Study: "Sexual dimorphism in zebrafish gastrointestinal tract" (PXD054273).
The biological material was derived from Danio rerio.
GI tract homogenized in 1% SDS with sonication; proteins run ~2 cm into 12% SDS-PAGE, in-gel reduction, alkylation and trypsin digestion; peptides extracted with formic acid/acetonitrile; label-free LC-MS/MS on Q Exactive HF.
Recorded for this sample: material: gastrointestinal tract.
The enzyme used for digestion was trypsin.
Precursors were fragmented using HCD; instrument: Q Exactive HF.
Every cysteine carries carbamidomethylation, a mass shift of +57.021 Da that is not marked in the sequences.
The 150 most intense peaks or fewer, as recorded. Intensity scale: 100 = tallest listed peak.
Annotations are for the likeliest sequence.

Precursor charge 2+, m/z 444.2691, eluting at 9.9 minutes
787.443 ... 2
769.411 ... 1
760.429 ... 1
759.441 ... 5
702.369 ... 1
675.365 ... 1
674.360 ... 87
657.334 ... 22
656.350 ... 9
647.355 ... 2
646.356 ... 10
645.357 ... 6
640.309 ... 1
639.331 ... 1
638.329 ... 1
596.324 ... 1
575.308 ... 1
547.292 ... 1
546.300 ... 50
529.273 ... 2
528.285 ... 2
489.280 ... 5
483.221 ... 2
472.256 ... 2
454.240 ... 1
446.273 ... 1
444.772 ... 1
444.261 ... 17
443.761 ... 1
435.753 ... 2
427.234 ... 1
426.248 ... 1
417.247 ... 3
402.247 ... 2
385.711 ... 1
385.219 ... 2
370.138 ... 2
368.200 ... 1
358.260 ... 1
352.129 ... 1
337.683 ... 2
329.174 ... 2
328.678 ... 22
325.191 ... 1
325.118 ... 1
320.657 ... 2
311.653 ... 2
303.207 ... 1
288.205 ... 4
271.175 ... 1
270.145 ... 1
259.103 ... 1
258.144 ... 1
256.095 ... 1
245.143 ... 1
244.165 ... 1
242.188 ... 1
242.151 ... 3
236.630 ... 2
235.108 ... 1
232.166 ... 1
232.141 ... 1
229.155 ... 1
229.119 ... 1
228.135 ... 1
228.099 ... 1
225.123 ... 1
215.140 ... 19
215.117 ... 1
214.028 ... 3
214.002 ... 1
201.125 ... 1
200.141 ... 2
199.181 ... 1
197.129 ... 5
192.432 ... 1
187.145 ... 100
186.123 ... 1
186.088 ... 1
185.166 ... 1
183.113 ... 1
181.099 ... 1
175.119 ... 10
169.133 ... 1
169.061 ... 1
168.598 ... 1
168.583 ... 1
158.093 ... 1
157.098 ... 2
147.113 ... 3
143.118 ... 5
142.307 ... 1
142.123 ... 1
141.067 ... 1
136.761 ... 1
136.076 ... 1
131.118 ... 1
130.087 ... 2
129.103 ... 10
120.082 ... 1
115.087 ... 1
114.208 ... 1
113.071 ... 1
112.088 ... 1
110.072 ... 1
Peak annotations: 175.119 y1 +R, 232.141 y2 +G, 446.273 y4 +TL, 575.308 y5 +E, 646.356 y6 +A, 759.441 y7 +L, 242.188 b2 +KL, 158.093 y1-NH3, 215.117 y2-NH3, 435.753 prec-NH3++, 112.088 imm. R-NH3, 647.355 y6 isotope
Peptide call: KLAETLGR [70%]; or QLLSSALR [20%]
Another sequence also explains some of the peaks.
Precursor neutral mass: 886.524 Da